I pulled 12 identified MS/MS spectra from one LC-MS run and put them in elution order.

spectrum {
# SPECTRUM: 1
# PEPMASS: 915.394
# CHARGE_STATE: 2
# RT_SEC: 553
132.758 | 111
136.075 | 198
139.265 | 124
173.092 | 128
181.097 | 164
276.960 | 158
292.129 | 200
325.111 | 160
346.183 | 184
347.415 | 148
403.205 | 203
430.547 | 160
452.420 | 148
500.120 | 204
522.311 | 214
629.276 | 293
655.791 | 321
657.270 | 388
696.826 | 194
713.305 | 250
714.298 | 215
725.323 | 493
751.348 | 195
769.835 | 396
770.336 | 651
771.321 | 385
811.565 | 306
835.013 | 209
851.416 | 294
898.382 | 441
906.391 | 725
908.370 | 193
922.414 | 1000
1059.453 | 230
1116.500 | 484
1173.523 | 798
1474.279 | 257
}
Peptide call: YQGGGGHGGHGGGGYQGGGGR
Estimated probability: 0.90
Lower-ranked matches: nothing close
Measured neutral mass: 1828.773 Da
Residues whose order the peaks leave open: Y1-Q2, G14-Q16, G18-R21
Peaks accounted for:
y11 922.41
y14 1173.52
p-H2O++ 906.39
y19++ isotope 770.34
y13 1116.50
y19++ 769.84
b7 657.27
b9 771.32
y15++ 655.79
a7 629.28
y12 1059.45
b8 714.30
y5 403.21
b2 292.13
imm Y 136.08
y8 751.35
b10 908.37
y4 346.18

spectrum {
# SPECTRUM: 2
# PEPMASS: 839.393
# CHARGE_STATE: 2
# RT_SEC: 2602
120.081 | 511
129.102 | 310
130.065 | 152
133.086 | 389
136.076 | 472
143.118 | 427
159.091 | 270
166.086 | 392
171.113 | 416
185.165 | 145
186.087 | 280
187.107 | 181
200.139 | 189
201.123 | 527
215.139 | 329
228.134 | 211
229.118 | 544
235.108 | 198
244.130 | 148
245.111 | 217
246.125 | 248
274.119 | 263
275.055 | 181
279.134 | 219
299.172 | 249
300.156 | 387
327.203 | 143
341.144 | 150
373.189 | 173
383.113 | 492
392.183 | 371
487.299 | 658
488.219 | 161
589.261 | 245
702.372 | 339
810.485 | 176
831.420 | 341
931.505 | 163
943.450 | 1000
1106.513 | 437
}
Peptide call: SWANLYPEDDPSRK
Estimated probability: 0.90
Lower-ranked matches: nothing close
Measured neutral mass: 1676.771 Da
Residues whose order the peaks leave open: S1-W2, A3-L5, P7-D10, P11-K14
Peaks accounted for:
y8 943.45
y4 487.30
imm Y 136.08
y9 1106.51
y1-H2O 129.10
imm W 159.09
b2 274.12
internal ANL 299.17
a2 246.13

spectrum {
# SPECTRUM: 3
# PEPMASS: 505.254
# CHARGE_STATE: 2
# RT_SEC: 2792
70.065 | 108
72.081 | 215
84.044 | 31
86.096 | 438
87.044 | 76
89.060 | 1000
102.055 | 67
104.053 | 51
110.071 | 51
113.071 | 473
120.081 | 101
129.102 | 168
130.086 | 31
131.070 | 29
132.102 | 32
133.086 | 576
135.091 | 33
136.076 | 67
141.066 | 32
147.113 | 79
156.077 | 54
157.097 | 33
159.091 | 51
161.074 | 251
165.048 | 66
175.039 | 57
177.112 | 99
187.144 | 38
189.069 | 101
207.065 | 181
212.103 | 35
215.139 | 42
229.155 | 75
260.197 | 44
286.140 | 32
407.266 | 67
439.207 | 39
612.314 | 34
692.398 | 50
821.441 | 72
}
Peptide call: GMEADVFIK
Estimated probability: 0.99
Lower-ranked matches: nothing close
Measured neutral mass: 1008.493 Da
Residues whose order the peaks leave open: G1-M2, A4-V6
Peaks accounted for:
imm L/I 86.10
a2 161.07
imm V 72.08
y1-H2O 129.10
imm F 120.08
b2 189.07
y1 147.11
y7 821.44
imm E 102.06
y3 407.27
imm M 104.05
y6 692.40
y2 260.20
internal ADV 286.14
y1-NH3 130.09
imm E-H2O 84.04

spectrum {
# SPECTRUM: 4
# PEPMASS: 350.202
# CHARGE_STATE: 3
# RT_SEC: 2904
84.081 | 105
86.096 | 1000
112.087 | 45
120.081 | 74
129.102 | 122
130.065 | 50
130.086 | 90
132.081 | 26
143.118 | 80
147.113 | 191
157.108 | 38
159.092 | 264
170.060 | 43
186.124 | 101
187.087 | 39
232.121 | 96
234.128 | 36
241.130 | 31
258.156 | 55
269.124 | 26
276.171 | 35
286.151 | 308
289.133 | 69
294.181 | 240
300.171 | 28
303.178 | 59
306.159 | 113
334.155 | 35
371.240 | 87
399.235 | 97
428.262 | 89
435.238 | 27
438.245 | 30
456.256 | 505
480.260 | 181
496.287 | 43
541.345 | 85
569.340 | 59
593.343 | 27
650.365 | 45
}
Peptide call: REIGLWFK
Estimated probability: 0.99
Lower-ranked matches: nothing close
Measured neutral mass: 1047.584 Da
Residues whose order the peaks leave open: R1-E2
Peaks accounted for:
imm L/I 86.10
b4 456.26
b2 286.15
imm W 159.09
y2 294.18
y1 147.11
y3 480.26
y1-H2O 129.10
internal WF-CO 306.16
imm K-NH3 84.08
b3 399.24
y3-NH3++ 232.12
y1-NH3 130.09
a4 428.26
a3 371.24
a5 541.35
imm F 120.08
b5 569.34
a2 258.16
y5 650.37
imm R-NH3 112.09
internal WF 334.16
b5-H2O++ 276.17
b4-H2O 438.25
internal LW 300.17
y4 593.34
b2-NH3 269.12

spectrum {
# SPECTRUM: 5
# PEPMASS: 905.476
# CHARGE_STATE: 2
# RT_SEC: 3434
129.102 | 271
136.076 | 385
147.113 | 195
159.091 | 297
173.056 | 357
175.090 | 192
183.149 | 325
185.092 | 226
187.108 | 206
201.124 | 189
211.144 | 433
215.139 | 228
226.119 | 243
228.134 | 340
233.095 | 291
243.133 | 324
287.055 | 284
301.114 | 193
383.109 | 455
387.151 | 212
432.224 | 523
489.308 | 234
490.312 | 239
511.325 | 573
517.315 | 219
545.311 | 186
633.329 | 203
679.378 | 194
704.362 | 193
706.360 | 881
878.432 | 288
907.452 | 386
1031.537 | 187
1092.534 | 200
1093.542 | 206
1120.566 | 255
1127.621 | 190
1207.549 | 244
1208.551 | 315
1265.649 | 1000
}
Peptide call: FGLNIPHDIVSDNGALK
Estimated probability: 0.90
Lower-ranked matches: nothing close
Measured neutral mass: 1808.937 Da
Residues whose order the peaks leave open: F1-N4, P6-H7, D8-V10, S11-L16
Peaks accounted for:
y12 1265.65
b4 432.22
y1-H2O 129.10
a5 517.32
y12++ 633.33
y1 147.11
y7 704.36
y10 1031.54
b5 545.31

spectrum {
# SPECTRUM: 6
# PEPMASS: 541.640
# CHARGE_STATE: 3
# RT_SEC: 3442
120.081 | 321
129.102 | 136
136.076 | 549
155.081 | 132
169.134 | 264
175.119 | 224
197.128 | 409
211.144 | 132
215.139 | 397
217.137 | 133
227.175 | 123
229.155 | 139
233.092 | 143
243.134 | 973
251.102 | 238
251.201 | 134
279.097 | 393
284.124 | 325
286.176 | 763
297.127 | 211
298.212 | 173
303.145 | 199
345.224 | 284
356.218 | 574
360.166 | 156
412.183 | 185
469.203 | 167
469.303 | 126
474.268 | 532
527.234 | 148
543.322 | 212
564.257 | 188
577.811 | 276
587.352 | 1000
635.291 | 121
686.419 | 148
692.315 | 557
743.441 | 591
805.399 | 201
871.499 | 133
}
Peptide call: LEIIPGEQGVIEVAR
Estimated probability: 0.99
Lower-ranked matches: nothing close
Protein match: 1-deoxy-D-xylulose 5-phosphate reductoisomerase, chloroplastic (DXR, Q9XFS9)
Measured neutral mass: 1621.898 Da
Residues whose order the peaks leave open: L1-E2, P5-E7, V13-A14
Peaks accounted for:
y5 587.35
b2 243.13
y7 743.44
b3 356.22
y4 474.27
a2 215.14
internal PGE 284.12
y3 345.22
y11++ 577.81
y1 175.12
internal PGEQ 412.18
internal PGEQG 469.20
y6 686.42
y8 871.50
internal PG 155.08
internal IP 211.14
b4 469.30
internal II 227.18

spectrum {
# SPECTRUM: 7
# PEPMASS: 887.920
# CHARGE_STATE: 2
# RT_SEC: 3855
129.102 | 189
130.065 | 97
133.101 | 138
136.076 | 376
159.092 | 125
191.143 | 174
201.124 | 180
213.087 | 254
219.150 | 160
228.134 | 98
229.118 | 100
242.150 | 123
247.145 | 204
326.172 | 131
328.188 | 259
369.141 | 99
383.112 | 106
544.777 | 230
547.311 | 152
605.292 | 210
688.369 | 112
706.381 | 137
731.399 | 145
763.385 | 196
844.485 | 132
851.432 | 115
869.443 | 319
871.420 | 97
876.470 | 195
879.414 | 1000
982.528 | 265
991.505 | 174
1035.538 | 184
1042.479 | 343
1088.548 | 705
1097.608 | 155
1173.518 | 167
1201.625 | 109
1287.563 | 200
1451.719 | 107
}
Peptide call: VFLQNMYPGFSGAMGR
Estimated probability: 0.90
Lower-ranked matches: nothing close
Measured neutral mass: 1773.825 Da
Residues whose order the peaks leave open: V1-F2, L3-Q4, P8-R16
Peaks accounted for:
y9 879.41
imm Y 136.08
y10 1042.48
b2 247.15
y12 1287.56
y11 1173.52
a2 219.15

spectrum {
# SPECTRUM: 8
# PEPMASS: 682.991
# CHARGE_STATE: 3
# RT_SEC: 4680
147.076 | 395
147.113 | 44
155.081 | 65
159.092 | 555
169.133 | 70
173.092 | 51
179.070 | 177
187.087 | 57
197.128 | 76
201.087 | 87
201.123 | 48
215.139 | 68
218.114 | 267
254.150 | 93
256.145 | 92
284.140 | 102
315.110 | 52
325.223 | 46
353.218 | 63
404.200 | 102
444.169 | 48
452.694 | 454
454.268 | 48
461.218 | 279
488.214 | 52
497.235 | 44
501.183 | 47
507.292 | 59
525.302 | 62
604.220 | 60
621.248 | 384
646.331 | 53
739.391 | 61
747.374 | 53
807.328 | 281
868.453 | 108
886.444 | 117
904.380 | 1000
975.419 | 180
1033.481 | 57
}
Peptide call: ATGPVVVDFWAPWC(cam)GPC(cam)K
Estimated probability: 0.99
Lower-ranked matches: nothing close
Measured neutral mass: 2045.951 Da
Residues whose order the peaks leave open: A1-T2, G3-V6, V7-D8, F9-W10, P16-C17
Peaks accounted for:
y7 904.38
imm W 159.09
y7++ 452.69
y5 621.25
y6 807.33
y4 461.22
y8 975.42
b9-H2O 868.45
y3 404.20
internal PW 284.14
internal GPV 254.15
internal PW-CO 256.15
internal PV 197.13
internal PV-CO 169.13
b2-H2O 155.08
internal GPVV 353.22
b6 525.30
b8 739.39
y5-NH3 604.22
b6-H2O 507.29
y8++ 488.21
internal C(cam)GP 315.11
b2 173.09
internal PWC(cam) 444.17
y1 147.11

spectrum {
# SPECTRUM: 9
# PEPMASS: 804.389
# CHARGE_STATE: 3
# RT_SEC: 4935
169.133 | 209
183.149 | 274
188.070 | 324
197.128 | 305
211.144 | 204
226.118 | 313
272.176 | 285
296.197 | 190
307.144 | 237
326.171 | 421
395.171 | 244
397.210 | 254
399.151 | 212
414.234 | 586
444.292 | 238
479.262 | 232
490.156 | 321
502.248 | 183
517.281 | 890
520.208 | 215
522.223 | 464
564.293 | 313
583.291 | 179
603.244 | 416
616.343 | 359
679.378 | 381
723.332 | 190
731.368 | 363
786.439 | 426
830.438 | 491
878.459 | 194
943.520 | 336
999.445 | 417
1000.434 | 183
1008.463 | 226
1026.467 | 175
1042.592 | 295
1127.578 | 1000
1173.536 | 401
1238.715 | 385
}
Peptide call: C(cam)EEAIPLDAWVPADDVLPLC(cam)K
Estimated probability: 0.90
Lower-ranked matches: nothing close
Measured neutral mass: 2410.145 Da
Residues whose order the peaks leave open: C1-A4, P6-A9, W10-V11, P12-L17, P18-L19, C20-K21
Peaks accounted for:
y10 1127.58
y4 517.28
internal PLD 326.17
b9 999.45
b5 603.24
b4 490.16
y10++ 564.29
internal PLDA 397.21
y2 307.14
internal PADD 399.15
internal PLDAW 583.29
Probably mixed in: RM(ox)PTFFETFPVVLVDGDGIVR, 3+, precursor 804.42. Ions: y4 444.29, b4 502.25, y6 616.34, y7 731.37, y8 830.44, y9 943.52, b8 1026.47, y10 1042.59, b9 1173.54, y12 1238.72

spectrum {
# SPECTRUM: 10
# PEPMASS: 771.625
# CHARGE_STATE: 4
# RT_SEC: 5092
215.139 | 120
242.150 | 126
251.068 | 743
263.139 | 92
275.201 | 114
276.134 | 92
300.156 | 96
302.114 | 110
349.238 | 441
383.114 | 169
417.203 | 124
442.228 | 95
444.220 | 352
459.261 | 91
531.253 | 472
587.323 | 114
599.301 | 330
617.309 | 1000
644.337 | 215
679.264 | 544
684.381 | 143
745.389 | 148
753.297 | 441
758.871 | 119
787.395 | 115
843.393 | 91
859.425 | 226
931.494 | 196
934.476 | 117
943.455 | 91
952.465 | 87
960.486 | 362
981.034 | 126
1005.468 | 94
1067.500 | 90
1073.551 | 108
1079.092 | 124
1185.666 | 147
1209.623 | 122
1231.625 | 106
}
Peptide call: TTSGTPFLFPTTGTGAWESALTNTLSPGDR
Estimated probability: 0.90
Lower-ranked matches: nothing close
Measured neutral mass: 3082.471 Da
Residues whose order the peaks leave open: T1-E18, S19-A20, P27-R30
Peaks accounted for:
y5 531.25
y9 960.49
y4 444.22
y8 859.43
y6 644.34
y7 745.39
b9-H2O 934.48
b8-H2O 787.40
y10 1073.55
y12 1231.63
internal PTT 300.16
internal TPFL 459.26
y9-NH3 943.46

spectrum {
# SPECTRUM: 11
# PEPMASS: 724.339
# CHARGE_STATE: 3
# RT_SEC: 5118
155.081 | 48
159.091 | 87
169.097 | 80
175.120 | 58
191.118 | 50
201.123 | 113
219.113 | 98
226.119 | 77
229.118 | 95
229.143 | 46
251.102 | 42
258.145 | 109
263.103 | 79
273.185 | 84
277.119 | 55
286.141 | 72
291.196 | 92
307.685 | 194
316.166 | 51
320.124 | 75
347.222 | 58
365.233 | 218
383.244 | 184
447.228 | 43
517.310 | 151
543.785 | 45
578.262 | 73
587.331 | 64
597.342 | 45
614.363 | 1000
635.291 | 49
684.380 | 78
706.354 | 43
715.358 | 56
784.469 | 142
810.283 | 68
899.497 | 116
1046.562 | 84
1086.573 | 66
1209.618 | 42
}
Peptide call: FDSGC(cam)GWPAFFDGLPGAITR
Estimated probability: 0.90
Lower-ranked matches: nothing close
Measured neutral mass: 2169.995 Da
Residues whose order the peaks leave open: F1-D2, S3-W7, P8-F10, G13-L14, G16-T19
Peaks accounted for:
y6 614.36
y6++ 307.69
y5 517.31
y8 784.47
y9 899.50
internal AF 219.11
imm W 159.09
y10 1046.56
internal PA 169.10
b2 263.10
internal PGA 226.12
internal FDG 320.12
internal PAFFD 578.26
internal DGL 286.14
b7 810.28
y1 175.12
internal PAF 316.17
internal AF-CO 191.12
internal PG 155.08
y6-NH3 597.34

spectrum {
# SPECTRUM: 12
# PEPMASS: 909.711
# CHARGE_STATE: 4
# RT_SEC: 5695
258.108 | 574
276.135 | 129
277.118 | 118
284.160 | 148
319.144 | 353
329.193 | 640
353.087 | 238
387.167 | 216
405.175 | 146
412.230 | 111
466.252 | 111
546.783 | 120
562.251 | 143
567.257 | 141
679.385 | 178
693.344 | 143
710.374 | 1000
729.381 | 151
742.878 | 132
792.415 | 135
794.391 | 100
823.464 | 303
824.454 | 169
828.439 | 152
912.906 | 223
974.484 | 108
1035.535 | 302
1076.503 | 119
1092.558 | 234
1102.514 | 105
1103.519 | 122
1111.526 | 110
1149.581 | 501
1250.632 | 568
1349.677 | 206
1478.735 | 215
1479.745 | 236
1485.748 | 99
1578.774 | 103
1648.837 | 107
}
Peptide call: EQFPTISFADFHQLAGVVAVEVTGGPDIPFHPGR
Estimated probability: 0.90
Lower-ranked matches: nothing close
Measured neutral mass: 3634.815 Da
Residues whose order the peaks leave open: E1-Q2, P4-V18, A19-V20, E21-V22, P26-D27, P29-F30, P32-R34
Peaks accounted for:
y6 710.37
y3 329.19
b2 258.11
y12 1250.63
y11 1149.58
y7 823.46
y9 1035.54
y14 isotope 1479.75
y10 1092.56
b3-H2O 387.17
y14 1478.74
b3 405.18
y6-NH3 693.34
internal QF 276.14
y10++ 546.78
y4 466.25
y7++ 412.23
y16 1648.84

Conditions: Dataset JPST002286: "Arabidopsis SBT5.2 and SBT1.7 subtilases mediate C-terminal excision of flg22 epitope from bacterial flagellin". Apoplastic fluid or o-chlorophenol-extracted culture medium proteins (or gel pieces) reduced with TCEP, alkylated, Lys-C/trypsin digested, C18 desalted; flagellin digests extracted without trypsin. Nano-LC C18, Q Exactive DDA, HCD top10. Experimental condition: organism: Arabidopsis thaliana; strain: Columbia; material: leaf apoplastic fluid; genotype: wild type; extract: Lys-C/trypsin digest. Cleaved with trypsin. Note that the data were acquired on Q Exactive with HCD fragmentation.